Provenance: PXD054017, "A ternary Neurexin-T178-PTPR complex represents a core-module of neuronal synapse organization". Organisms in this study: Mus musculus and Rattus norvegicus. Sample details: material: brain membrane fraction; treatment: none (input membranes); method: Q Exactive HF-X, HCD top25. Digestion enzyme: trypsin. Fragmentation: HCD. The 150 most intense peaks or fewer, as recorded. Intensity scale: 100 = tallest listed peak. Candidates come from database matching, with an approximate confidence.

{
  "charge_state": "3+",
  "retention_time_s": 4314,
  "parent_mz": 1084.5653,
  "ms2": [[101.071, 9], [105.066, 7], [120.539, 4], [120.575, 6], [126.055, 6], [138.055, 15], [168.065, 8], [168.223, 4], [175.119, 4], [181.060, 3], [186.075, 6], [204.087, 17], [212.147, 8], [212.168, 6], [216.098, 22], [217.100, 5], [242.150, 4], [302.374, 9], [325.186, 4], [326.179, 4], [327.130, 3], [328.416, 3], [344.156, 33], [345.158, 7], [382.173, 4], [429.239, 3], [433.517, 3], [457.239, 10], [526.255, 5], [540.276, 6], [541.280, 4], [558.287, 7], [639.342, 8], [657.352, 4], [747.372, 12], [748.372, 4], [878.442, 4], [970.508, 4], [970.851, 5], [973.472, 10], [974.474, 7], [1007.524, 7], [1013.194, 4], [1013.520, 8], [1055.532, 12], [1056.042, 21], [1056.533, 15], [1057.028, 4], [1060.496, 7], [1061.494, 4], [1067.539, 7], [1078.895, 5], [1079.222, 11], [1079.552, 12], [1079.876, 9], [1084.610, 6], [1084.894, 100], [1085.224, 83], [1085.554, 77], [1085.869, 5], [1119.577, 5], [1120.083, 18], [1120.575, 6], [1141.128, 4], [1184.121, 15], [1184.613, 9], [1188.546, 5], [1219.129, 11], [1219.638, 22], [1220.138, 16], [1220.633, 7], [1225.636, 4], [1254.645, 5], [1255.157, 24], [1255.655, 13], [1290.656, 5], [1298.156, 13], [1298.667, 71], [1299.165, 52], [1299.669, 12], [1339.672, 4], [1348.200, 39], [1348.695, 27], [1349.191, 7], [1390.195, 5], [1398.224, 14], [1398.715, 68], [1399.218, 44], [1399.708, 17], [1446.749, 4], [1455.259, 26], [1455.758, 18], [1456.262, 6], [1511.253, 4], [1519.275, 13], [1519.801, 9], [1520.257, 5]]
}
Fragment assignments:
101.07	imm Q
175.12	y1
216.10	b2
217.10	b2 isotope
326.18	y3-NH3
327.13	b3-NH3
344.16	b3
345.16	b3 isotope
429.24	a4
457.24	b4
540.28	b5-H2O
541.28	b5-H2O isotope
558.29	b5
639.34	b6-H2O
657.35	b6
747.37	y7
748.37	y7 isotope
973.47	y9
974.47	y9 isotope
1055.53	y20^2
1056.04	y20^2 isotope
1056.53	y20^2 2nd isotope
1057.03	y20^2 3rd isotope
1060.50	y10
1061.49	y10 isotope
1078.90	parent-NH3^3
1079.22	parent-NH3^3 isotope
1079.55	parent-NH3^3 2nd isotope
1079.88	parent-NH3^3 3rd isotope
1119.58	y21^2
1188.55	y11
1219.13	y23^2
1219.64	y23^2 isotope
1220.14	y23^2 2nd isotope
1220.63	y23^2 3rd isotope
1254.65	y24^2
1298.16	y25^2
1398.22	y27^2
Best candidate: SQQLTVSAAQKPRPSSGNLLQSPEPSYGPAR
How sure: very high, 99%
Mods: none | Share of listed intensity explained: 27% | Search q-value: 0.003 | Measured neutral mass: 3250.674 Da | Order not fixed by the main ion series: S1-Q2, A9-Q10, P12-L20, P23-E24, P25-A30